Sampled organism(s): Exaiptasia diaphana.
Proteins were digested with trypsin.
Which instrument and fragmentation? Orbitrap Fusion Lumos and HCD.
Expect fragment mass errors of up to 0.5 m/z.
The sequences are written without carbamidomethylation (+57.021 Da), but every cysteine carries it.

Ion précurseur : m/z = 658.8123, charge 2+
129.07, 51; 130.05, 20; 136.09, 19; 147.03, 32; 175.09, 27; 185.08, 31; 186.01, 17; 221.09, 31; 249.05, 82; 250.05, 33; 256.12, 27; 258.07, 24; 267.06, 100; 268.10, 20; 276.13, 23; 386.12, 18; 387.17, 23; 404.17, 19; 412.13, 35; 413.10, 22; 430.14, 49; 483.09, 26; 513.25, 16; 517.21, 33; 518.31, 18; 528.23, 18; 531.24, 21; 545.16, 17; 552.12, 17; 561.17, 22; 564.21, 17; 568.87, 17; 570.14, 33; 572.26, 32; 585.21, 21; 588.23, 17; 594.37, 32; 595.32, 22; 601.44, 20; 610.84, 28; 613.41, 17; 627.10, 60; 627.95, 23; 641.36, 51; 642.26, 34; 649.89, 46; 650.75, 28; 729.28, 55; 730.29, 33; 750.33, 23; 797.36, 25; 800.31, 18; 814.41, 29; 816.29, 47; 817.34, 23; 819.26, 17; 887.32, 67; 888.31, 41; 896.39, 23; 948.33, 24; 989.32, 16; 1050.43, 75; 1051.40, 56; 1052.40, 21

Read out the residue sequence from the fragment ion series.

The precursor, m/z 658.8123 with charge state 2+, has neutral mass 1315.610 Da.

Start at 19.018 (water plus a proton) and follow the y series from the C-terminus:
y1 147.03: +128.01 = K/Q
y2 276.13: +129.10 = E
y3 404.17: +128.04 = K/Q
y4 517.21: +113.04 = L/I
y6 729.28: +212.07 = a gap, perhaps D + P, or L/I + V
y7 816.29: +87.01 = S
y8 887.32: +71.03 = A
y9 1050.43: +163.11 = Y
Interval from the last y ion to the full peptide (MH+): 266.19 = a gap, perhaps E + H

Take a proton (1.007) as the start and read the b series from the N-terminus:
b2 267.06: +266.05 = a gap, perhaps E + H
b3 430.14: +163.08 = Y
b5 588.23: +158.09 = a gap, perhaps A + S, or G + T
b7 800.31: +212.08 = a gap, perhaps D + P, or L/I + V

Result: <gap 266.05>YAS<gap 212.08>L(K/Q)E(K/Q), incomplete where a mass is shown. Mass does not tell L from I, so L stands for either.

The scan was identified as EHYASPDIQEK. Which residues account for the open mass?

EH accounts for the 266.05 gap (calc. 266.102).
PD accounts for the 212.08 gap (calc. 212.080).
Its calculated mass is 1315.604 Da, and the precursor gives 1315.610.

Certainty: confident, 99%
Interpreted peaks: y1 147.03, y2 276.13, y3 404.17, y4 517.21, y6 729.28, y7 816.29, y8 887.32, y9 1050.43, y10²⁺ 594.37, b2 267.06, b3 430.14, b5 588.23, b7 800.31, y1-H2O 129.07, y2-H2O 258.07, y3-H2O 386.12, y3-NH3 387.17, b2-H2O 249.05, b3-H2O 412.13, b4-H2O 483.09, b5-H2O 570.14, p-H2O²⁺ 649.89, immonium Y 136.09, y6 iso1 730.29, y7 iso1 817.34, y8 iso1 888.31, y9 iso1 1051.40